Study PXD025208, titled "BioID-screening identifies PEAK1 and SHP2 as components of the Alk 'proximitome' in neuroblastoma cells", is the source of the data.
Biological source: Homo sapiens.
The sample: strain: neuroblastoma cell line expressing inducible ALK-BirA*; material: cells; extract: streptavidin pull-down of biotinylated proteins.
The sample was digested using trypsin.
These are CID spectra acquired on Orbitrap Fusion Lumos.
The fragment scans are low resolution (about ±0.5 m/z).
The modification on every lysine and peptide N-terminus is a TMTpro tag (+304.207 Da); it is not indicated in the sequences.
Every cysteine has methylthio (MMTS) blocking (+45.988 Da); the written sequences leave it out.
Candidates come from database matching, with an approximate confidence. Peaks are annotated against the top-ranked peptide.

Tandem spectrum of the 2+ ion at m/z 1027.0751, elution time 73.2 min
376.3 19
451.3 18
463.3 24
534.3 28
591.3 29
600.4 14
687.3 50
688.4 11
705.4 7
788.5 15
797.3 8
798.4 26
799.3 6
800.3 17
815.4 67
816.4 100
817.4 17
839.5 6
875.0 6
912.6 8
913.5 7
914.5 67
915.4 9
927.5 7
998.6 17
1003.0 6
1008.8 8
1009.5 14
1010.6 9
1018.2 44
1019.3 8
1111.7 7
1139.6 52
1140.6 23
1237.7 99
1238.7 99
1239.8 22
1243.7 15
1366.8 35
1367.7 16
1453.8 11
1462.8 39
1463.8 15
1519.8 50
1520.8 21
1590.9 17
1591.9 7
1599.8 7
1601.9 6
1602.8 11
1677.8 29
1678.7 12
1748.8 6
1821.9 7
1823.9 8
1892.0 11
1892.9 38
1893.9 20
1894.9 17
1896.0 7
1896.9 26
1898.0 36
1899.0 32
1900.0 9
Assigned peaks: 451.3 (y1), 600.4 (y2), 687.3 (y3), 815.4 (y4), 914.5 (y5), 1140.6 (y7), 1237.7 (y8), 1462.8 (y10), 1519.8 (y11), 1590.9 (y12), 1677.8 (y13), 839.5 (y13++), 376.3 (b1), 463.3 (b2), 534.3 (b3), 591.3 (b4), 688.4 (b5), 816.4 (b6), 913.5 (b7), 1139.6 (b9), 1366.8 (b11), 1453.8 (b12), 1602.8 (b13), 797.3 (y4-H2O), 788.5 (a6), 998.6 (a8), 1111.7 (a9), 798.4 (y4-NH3 or b6-H2O), 1009.5 (b8-NH3 or y6-H2O), 1018.2 (p-H2O++), 817.4 (b6 M+1), 915.4 (y5 M+1), 1367.7 (b11 M+1), 1463.8 (y10 M+1), 1520.8 (y11 M+1), 1591.9 (y12 M+1), 1678.7 (y13 M+1)
Peptide call: ASAGPQPLLVQSCK
Posterior probability: 99%
Calculated monoisotopic mass: 2052.1357 Da
Mass error: -0.0 ppm
Bond coverage: 12 of 13
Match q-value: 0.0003
Taxon: Homo sapiens
Residues whose order the peaks leave open: none